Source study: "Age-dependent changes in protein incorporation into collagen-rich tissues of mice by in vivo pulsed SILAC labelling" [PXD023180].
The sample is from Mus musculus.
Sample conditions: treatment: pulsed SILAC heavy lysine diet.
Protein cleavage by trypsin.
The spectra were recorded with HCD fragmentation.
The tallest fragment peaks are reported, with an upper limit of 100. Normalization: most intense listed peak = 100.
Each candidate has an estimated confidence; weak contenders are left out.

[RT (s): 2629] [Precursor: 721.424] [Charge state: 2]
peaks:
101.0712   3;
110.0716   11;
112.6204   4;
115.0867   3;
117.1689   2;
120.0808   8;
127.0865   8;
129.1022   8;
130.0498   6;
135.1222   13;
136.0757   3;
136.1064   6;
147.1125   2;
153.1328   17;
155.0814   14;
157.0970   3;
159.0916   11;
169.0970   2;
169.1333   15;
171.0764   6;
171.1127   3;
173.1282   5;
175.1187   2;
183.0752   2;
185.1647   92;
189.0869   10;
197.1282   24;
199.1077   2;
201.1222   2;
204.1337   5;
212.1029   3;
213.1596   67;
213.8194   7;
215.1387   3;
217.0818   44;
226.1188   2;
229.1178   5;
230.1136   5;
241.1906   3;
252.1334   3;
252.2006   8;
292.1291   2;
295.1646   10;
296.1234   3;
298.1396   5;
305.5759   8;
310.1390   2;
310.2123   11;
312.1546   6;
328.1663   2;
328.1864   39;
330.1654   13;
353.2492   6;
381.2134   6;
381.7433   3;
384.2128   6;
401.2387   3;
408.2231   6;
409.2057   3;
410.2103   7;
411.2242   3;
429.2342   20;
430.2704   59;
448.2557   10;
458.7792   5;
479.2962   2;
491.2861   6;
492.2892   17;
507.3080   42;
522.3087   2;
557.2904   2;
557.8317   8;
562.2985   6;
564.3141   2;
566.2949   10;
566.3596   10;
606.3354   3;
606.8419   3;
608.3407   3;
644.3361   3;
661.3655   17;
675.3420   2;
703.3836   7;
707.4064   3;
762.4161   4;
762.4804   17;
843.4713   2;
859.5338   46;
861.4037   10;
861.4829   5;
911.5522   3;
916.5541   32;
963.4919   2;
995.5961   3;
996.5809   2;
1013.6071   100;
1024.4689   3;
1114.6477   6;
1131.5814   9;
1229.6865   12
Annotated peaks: 127.09 is int(PG-CO), 135.12 is y_1-H2O+, 136.11 is y_1-NH3+, 153.13 is y_1+, 155.08 is int(PG), 169.13 is int(PV-CO), 171.11 is int(TP-CO), 173.13 is int(VT-CO), 185.16 is a_2+, 189.09 is int(DT-CO), 197.13 is int(PV), 199.11 is int(TP), 201.12 is int(VT), 213.16 is b_2+, 217.08 is int(DT), 229.12 is int(LD), 252.13 is int(PGP), 252.20 is y_2+, 312.15 is int(LDT-H2O), 328.19 is b_3+, 330.17 is int(LDT), 353.25 is y_3+, 381.74 is y_7++, 401.24 is a_4+, 408.22 is int(PPVN), 411.22 is b_4-H2O+, 429.23 is b_4+, 430.27 is y_8++, 448.26 is int(PGPPV), 458.78 is y_9++, 507.31 is y_10++, 557.83 is y_11++, 562.30 is int(PGPPVN), 566.36 is y_5+, 606.34 is y_12-H2O++, 606.84 is y_12-H2O++ isotope, 608.34 is int(PPVNVT), 762.48 is y_7+, 859.53 is y_8+, 916.55 is y_9+, 995.60 is y_10-H2O+, 996.58 is y_10-NH3+, 1013.61 is y_10+, 1114.65 is y_11+, 1229.69 is y_12+
Candidates, best first:
#1 VLDTPGPPVNVTVK[Label:13C(6)] | secure, 99%
PTMs: a heavy SILAC label on K14
Share of listed intensity explained: 74%
Cleavages seen: 10 of 13
Order not shown by the fragments: V1-L2, P8-V9, N10-V11